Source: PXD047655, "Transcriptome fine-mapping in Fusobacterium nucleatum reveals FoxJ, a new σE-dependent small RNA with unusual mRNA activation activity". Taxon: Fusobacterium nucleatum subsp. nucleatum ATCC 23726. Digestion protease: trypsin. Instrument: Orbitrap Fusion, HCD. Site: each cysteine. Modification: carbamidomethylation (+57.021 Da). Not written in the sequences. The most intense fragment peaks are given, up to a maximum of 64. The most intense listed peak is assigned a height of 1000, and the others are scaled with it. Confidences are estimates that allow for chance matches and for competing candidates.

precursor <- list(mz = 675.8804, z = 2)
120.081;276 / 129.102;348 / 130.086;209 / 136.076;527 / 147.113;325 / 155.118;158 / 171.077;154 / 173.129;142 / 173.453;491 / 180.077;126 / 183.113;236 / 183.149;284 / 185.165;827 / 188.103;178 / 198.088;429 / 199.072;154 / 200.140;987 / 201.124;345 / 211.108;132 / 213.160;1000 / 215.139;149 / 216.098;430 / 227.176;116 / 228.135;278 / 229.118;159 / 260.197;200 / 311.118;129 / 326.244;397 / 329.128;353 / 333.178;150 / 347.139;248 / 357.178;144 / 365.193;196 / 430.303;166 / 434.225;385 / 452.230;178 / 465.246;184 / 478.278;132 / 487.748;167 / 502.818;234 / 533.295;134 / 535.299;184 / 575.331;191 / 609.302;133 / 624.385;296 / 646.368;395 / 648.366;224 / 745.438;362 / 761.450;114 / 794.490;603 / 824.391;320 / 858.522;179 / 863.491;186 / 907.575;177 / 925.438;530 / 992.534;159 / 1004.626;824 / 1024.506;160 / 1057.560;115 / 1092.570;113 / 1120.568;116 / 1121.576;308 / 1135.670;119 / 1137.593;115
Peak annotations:
- 147.113: y(1)
- 260.197: y(2)
- 430.303: y(4)
- 624.385: y(6)
- 794.490: y(8)
- 907.575: y(9)
- 1004.626: y(10)
- 502.818: y(10)(2+)
- 1135.670: y(11)
- 216.098: b(2)
- 347.139: b(3)
- 129.102: y(1)-18
- 130.086: y(1)-17
- 198.088: b(2)-18
- 199.072: b(2)-17
- 329.128: b(3)-18
- 452.230: b(9)-18(2+)
- 487.748: b(10)-18(2+)
- 188.103: a(2)
- 228.135: int(GLG)
- 365.193: int(GLGH)
- 575.331: int(PLGLGH)
Likeliest peptide: QSMPLGLGHAVLK
Confidence in the match: 0.99
Modified residues: none; Elemental formula: C60H103N17O16S; Calculated mass: 1349.7489 Da; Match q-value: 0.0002; Source protein: UTP--glucose-1-phosphate uridylyltransferase (galU, D5REW6); Taxon: Fusobacterium nucleatum